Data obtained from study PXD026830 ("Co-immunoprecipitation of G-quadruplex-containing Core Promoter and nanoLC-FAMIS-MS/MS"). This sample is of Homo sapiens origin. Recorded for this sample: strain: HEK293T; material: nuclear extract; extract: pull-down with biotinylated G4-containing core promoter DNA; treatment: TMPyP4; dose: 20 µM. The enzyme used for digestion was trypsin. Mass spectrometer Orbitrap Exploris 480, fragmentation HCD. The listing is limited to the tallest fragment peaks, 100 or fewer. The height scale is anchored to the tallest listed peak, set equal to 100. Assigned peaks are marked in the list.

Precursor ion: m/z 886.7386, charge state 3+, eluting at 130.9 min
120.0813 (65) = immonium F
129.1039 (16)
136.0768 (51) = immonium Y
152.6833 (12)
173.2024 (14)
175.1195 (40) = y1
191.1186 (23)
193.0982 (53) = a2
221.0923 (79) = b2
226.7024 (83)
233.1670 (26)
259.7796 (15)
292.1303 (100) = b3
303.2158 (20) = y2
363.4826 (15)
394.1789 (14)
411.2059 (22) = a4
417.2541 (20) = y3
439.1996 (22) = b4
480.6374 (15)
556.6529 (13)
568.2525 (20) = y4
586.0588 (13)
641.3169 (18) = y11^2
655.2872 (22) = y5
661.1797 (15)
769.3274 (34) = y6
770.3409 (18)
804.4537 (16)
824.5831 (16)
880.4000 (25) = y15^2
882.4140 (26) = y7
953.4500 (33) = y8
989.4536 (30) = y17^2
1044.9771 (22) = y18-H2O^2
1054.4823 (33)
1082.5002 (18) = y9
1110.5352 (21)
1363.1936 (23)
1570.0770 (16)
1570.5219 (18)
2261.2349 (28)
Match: GYAFIEFASFEDAKEALNSC[Trioxidation]NKR
Est. probability: 0.90
PTMs: trioxidation on C20 | Share of listed intensity explained: 61% | Bonds covered: 15 of 22 | From protein: Nucleolin (NCL, P19338) | Measured neutral mass: 2657.194 Da